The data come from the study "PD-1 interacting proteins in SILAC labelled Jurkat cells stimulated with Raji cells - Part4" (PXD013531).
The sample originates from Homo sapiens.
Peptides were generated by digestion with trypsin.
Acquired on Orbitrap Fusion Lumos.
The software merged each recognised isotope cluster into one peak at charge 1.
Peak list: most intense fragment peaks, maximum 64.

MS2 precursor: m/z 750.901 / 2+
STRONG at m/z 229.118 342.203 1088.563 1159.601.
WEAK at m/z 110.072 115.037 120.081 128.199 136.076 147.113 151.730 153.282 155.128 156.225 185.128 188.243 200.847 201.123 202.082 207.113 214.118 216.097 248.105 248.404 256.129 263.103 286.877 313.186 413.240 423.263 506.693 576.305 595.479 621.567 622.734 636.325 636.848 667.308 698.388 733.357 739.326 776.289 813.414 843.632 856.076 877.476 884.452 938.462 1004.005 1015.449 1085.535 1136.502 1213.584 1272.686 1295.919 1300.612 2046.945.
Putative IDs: {"DILAPNLQWHAGR(+10)": "confident"}
Modifications: a heavy SILAC label on R13
Formula: C61[13C]6H103N17[15N]4O18
Calculated mass: 1499.7873 Da
Share of listed intensity explained: 63%
Backbone bonds with an ion: 6 of 12
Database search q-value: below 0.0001
Species: Homo sapiens
Annotation: 110.072: immonium H, 185.128: y1, 201.123: a2, 229.118: b2, 313.186: y3, 342.203: b3, 413.240: b4, 636.325: y5, 636.848: y11(2+), 1088.563: y9, 1159.601: y10, 1272.686: y11